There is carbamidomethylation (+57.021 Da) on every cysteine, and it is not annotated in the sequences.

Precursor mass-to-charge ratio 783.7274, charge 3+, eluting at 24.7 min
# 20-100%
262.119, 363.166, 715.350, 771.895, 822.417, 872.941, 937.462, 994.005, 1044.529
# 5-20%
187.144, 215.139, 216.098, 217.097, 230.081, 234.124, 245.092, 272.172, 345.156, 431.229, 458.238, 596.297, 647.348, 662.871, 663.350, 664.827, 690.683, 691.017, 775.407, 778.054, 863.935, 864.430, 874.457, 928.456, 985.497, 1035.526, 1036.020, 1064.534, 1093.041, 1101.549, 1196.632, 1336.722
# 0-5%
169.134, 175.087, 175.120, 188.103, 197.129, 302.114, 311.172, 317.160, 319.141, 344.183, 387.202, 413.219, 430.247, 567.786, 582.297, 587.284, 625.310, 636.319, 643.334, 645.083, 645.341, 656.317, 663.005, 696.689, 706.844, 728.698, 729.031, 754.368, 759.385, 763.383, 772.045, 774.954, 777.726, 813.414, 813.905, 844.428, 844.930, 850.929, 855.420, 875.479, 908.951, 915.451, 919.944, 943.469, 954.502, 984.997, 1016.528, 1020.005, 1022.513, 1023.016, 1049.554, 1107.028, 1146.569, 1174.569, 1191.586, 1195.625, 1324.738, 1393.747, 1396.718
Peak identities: nothing assigned
Interpretation: unassigned
Measured neutral mass: 2348.160 Da

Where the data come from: Organism(s): Arabidopsis thaliana. Freeze-dried seeds extracted in Tris/sucrose/KCl/MgCl2 buffer with cycloheximide and chloramphenicol; chloroform/methanol precipitation; tryptic digest; Oasis HLB SPE cleanup; nanoAcquity 2-D UPLC coupled to Q Exactive HF. Sample conditions: strain: Columbia-0; material: germinating seeds; genotype: wild type; extract: total protein, chloroform/methanol precipitation, tryptic digest. The protease used was trypsin. The spectra come from Q Exactive HF, and fragmentation was by HCD.